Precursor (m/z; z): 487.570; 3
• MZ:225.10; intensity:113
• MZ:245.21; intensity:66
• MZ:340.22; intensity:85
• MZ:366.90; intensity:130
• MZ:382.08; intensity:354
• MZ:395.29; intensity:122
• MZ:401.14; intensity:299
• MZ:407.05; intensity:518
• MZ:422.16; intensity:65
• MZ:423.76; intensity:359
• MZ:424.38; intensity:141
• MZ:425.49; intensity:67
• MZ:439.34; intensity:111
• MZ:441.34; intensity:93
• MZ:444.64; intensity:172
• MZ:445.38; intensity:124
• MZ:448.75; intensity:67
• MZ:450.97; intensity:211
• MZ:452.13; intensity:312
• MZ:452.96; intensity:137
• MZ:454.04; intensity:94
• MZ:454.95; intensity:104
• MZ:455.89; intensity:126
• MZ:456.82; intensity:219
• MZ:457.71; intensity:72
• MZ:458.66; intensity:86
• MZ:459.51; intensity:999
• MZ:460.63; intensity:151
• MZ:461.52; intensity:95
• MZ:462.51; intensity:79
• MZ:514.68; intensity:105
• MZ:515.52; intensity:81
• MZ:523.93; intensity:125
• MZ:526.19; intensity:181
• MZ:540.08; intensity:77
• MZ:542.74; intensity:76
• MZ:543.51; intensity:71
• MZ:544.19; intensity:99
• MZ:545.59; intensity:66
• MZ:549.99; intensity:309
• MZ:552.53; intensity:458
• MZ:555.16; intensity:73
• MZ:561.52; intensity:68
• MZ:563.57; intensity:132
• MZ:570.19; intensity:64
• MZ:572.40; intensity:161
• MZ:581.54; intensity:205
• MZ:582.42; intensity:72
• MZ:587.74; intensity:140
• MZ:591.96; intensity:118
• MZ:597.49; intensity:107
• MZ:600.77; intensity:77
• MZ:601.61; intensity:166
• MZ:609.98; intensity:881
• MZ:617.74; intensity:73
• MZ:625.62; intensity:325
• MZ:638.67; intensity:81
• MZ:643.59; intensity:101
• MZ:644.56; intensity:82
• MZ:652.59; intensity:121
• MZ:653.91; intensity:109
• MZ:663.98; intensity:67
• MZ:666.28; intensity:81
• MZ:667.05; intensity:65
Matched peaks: y7++ = 366.90; y8++ +N = 423.76; y9++ +A = 459.51; y10++ +E(cam) = 552.53; y11++ +D = 609.98; y11+++ = 407.05; y12++ +L = 666.28; b4 = 544.19; b2-H2O = 225.10; b4-H2O = 526.19
Candidates, best first: {"ELDE(cam)ANASGDKVR": "60%", "ELD(cam)EANASGDKVR": "10%"}

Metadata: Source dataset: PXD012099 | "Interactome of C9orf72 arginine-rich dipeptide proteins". The sample is from Drosophila melanogaster. Conditions of this sample: material: brain (adult neurons); genotype: elavGS-driven polyGR (90-100 repeats) with GSTAP tag; treatment: bait: polyGR; extract: tandem affinity purification (GSTAP). Protease used: trypsin. Setup: LTQ Orbitrap Velos, CID. Fragment tolerance: 0.5 m/z.